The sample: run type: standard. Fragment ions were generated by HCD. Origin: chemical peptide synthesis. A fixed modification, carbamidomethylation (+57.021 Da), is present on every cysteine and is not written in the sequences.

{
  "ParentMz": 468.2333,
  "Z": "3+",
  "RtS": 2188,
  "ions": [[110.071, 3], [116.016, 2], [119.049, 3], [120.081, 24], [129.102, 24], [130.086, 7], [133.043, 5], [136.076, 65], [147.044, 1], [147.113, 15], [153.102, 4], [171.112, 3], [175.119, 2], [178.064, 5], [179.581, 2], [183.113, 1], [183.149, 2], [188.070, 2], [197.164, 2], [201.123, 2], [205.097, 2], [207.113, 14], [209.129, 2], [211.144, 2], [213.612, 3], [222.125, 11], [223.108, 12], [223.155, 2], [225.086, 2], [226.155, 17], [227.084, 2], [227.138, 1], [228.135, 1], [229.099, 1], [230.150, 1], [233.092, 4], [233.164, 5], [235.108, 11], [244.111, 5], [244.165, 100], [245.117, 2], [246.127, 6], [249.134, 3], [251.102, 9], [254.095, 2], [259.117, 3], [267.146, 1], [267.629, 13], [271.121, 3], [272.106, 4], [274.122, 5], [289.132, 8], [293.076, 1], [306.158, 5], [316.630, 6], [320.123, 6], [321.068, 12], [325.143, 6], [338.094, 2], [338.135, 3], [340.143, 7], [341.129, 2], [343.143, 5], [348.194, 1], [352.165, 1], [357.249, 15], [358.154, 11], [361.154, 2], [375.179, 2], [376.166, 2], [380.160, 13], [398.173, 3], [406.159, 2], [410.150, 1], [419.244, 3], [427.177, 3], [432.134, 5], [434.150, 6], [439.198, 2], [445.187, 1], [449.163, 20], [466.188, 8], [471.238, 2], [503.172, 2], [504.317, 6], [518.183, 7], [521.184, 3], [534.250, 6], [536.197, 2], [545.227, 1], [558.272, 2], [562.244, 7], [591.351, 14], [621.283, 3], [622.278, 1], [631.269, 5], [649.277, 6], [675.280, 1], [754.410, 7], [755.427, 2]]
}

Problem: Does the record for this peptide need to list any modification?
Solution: The answer is no.

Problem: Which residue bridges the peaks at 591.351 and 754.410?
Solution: Difference 163.059, in line with tyrosine (Y) (residue mass 163.063).

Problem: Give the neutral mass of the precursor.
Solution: By the relation M = (m/z − 1.00728) × 3, M is 1401.678 Da.

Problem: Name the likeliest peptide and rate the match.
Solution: {"KCCISYSFLPK": "secure, 99%"}

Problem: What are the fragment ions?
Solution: immonium F = 120.081; y1-H2O = 129.102; y1-NH3 = 130.086; immonium C(cam) = 133.043; immonium Y = 136.076; y1 = 147.113; int IS-H2O = 183.113; int LP-CO = 183.149; int IS = 201.123; int SF-CO = 207.113; int LP = 211.144; int SY-CO = 223.108; b3++ = 225.086; y2-H2O = 226.155; y2-NH3 = 227.138; int SY-H2O = 233.092; int SF = 235.108; y2 = 244.165; int CI-CO = 246.127; int SY = 251.102; b2-H2O = 271.121; b2-NH3 = 272.106; int CI = 274.122; b2 = 289.132; b5-NH3++ = 316.630; int SYS-H2O = 320.123; int CC = 321.068; b5++ = 325.143; int SYS = 338.135; int CIS-H2O = 343.143; int SFL = 348.194; y3 = 357.249; int CIS = 361.154; int YSF-H2O = 380.160; int YSF = 398.173; b3-NH3 = 432.134; int CCI = 434.150; b3 = 449.163; y4 = 504.317; int CCIS = 521.184; a4 = 534.250; b4 = 562.244; y5 = 591.351; a5 = 621.283; b5-H2O = 631.269; b5 = 649.277; y6 = 754.410

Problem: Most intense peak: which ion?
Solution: That peak, m/z 244.165, is y2: the last 2 residues (PK), charge 1+.

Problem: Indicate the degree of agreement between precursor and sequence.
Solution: The expected m/z is 468.2334, making the error -0.3 ppm.

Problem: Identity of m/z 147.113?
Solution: At m/z 147.113: y1, corresponding to the last residue (K), charge 1+.

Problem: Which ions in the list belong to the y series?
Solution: y1, y2, y3, y4, y5 and y6.